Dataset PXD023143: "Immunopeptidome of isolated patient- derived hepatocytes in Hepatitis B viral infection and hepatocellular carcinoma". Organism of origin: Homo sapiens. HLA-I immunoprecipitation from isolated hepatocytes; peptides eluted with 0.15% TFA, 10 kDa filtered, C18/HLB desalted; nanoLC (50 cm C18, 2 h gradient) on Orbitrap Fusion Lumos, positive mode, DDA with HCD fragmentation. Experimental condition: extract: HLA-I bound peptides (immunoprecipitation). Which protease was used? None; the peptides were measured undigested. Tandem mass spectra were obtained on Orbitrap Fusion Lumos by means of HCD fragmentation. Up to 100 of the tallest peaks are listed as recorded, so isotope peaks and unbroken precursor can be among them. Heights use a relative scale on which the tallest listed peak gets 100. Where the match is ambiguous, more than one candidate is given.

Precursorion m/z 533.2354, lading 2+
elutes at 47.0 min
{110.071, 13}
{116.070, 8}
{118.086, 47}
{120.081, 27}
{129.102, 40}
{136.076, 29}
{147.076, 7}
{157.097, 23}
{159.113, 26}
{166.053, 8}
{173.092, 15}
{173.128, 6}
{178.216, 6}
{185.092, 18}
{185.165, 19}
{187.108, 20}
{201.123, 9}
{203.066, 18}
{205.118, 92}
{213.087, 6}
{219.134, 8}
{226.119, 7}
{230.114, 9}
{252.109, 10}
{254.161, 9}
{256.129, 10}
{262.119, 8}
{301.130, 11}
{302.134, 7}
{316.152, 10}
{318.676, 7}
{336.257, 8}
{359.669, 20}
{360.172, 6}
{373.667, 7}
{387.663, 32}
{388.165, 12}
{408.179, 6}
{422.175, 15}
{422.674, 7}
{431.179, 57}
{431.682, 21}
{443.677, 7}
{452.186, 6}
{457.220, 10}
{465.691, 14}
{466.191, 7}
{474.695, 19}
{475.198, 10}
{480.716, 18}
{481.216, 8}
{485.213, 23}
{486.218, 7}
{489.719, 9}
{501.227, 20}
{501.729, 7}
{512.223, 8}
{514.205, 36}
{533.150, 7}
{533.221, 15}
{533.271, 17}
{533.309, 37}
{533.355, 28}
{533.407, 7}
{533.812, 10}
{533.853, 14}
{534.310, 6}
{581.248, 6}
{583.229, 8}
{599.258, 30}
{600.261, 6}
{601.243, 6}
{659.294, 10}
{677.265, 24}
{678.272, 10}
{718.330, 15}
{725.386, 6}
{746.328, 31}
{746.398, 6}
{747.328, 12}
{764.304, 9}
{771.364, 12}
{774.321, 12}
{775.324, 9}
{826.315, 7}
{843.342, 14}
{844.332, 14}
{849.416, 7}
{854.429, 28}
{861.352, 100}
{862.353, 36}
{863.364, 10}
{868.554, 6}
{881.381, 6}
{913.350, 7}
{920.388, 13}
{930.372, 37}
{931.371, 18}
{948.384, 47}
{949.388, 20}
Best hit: SPYHNFDSV
ID confidence: near certain
Elemental formula: C48H64N12O16
Theoretical neutral mass: 1064.4563 Da
Precursor mass error: -0.1 ppm
Cleavages seen: 7 of 8
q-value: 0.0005
Organism: Homo sapiens
Measured neutral mass: 1064.456 Da
Order taken from the database: Y3-H4
Marked peaks:
  861.35 b7
  205.12 y2
  431.18 b7++
  948.38 b8
  118.09 y1
  930.37 b8-H2O
  514.21 HNFD internal
  862.35 b7 iso1
  746.33 b6
  599.26 b5
  136.08 imm. Y
  120.08 imm. F
  157.10 a2
  485.21 b4
  431.68 b7++ iso1
  949.39 b8 iso1
  187.11 y2-H2O
  474.70 b8++
  931.37 b8-H2O iso1
  480.72 y8-H2O++
  185.09 b2
  203.07 DS internal
  422.18 b7-H2O++
  718.33 a6
  465.69 b8-H2O++
  844.33 b7-NH3
  843.34 b7-H2O
  110.07 imm. H
  920.39 a8
  747.33 b6 iso1
  774.32 PYHNFD internal
  301.13 YH internal
  863.36 b7 iso2
  659.29 PYHNF internal
  457.22 a4
  252.11 HN internal
  475.20 b8++ iso1
  489.72 y8++
  775.32 PYHNFD internal iso1
  481.22 y8-H2O++ iso1
  512.22 PYHN internal
  262.12 NF internal
  486.22 b4 iso1
  302.13 y3-H2O
  373.67 b6++
  466.19 b8-H2O++ iso1
  422.67 b7-H2O++ iso1
  881.38 y7
  600.26 b5 iso1